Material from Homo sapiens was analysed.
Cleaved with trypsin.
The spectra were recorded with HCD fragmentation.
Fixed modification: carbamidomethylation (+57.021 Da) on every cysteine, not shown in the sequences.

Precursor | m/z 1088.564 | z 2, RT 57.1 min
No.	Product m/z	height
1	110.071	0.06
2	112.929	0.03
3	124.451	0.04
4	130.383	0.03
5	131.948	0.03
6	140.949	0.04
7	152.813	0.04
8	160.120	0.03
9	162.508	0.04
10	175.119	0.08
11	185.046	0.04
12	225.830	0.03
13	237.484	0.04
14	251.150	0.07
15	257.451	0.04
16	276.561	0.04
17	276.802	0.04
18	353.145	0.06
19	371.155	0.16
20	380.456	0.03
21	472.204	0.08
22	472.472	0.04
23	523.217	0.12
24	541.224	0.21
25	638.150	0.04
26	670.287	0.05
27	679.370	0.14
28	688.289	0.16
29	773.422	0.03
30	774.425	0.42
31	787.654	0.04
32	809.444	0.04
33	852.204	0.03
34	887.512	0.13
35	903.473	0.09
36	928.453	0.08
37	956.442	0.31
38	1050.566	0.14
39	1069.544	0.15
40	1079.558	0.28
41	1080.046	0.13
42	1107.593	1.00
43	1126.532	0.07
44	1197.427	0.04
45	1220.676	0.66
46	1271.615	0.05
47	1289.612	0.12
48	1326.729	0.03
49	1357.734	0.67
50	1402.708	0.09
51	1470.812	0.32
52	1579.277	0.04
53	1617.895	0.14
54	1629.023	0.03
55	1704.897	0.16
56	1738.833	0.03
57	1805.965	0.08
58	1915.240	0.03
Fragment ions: 175.12 -> y(1)+ +R | 774.43 -> y(6)+ | 887.51 -> y(7)+ +L | 1050.57 -> y(8)+ +Y | 1107.59 -> y(9)+ +G | 1220.68 -> y(10)+ +L | 1357.73 -> y(11)+ +H | 679.37 -> y(11)++ | 1470.81 -> y(12)+ +L | 1617.90 -> y(13)+ +F | 809.44 -> y(13)++ | 1704.90 -> y(14)+ +S | 1805.97 -> y(15)+ +T | 903.47 -> y(15)++ | 371.16 -> b(3)+ +[+42.0106]-EAQ | 472.20 -> b(4)+ +T | 956.44 -> b(8)+ | 1069.54 -> b(9)+ +L | 1126.53 -> b(10)+ +G | 1289.61 -> b(11)+ +Y | 1402.71 -> b(12)+ +L | 353.15 -> b(3)-H2O+ | 541.22 -> b(5)-H2O+ | 688.29 -> b(6)-H2O+ | 1271.62 -> b(11)-H2O+ | 928.45 -> a(8)+ | 1079.56 -> precursor-H2O++ | 1080.05 -> precursor-NH3++ | 251.15 -> LH internal | 110.07 -> immonium H
Best candidate: [+42.0106]-EAQTSFLHLGYLPNQLFR 0.99
Monoisotopic mass: 2175.1113 Da | Explained intensity: 85% | Backbone bonds with an ion: 11 of 17 | Protein: ATP-dependent RNA helicase DDX1 (DDX1, Q92499) | Position in protein: 721-738 | Taxon: Homo sapiens | Neutral mass: 2175.113 Da